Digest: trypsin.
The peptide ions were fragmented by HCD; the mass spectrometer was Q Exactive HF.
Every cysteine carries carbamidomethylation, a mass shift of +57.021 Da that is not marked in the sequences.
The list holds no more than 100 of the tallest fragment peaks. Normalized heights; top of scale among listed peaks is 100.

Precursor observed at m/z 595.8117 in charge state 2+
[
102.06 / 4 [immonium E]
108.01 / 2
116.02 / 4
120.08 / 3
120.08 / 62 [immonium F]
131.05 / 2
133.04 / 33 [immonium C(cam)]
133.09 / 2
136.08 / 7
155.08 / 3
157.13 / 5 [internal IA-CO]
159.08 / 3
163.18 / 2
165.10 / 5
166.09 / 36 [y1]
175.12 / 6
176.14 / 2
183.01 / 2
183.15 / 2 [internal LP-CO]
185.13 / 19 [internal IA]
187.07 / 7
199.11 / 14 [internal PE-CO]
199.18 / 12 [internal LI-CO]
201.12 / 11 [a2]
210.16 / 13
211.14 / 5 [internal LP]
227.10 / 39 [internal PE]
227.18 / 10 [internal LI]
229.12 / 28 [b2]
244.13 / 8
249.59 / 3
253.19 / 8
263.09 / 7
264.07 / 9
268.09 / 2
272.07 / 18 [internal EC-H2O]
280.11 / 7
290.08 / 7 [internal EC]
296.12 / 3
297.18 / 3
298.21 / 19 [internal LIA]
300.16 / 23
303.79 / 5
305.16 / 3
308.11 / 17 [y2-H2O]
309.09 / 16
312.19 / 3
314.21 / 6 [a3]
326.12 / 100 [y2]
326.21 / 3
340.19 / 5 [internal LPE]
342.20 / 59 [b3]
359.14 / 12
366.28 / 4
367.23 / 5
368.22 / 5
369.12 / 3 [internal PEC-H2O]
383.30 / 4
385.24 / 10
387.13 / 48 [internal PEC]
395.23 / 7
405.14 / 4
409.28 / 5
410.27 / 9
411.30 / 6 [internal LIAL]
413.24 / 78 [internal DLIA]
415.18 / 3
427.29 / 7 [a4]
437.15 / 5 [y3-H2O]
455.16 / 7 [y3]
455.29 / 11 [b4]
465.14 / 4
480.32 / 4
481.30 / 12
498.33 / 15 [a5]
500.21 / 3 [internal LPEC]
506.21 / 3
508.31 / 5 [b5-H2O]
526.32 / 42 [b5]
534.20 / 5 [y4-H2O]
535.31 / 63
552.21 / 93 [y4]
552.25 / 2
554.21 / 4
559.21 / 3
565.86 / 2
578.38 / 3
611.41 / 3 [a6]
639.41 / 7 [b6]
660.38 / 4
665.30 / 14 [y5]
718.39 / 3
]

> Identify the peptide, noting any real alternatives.
LDLIALPECF
Certainty: 99%
Other candidates: n/a

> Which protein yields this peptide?
Aminopeptidase (LOC116303099, A0A6P8IPN2, Actinia tenebrosa), residues 350 to 359.

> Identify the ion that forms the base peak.
The peak at m/z 326.12 is y2: the last 2 residues (CF), charge 1+.

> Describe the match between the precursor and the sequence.
From the calculated m/z, 595.8099, an error of +3.0 ppm follows.

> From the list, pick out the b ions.
b2, b3, b4, b5 and b6.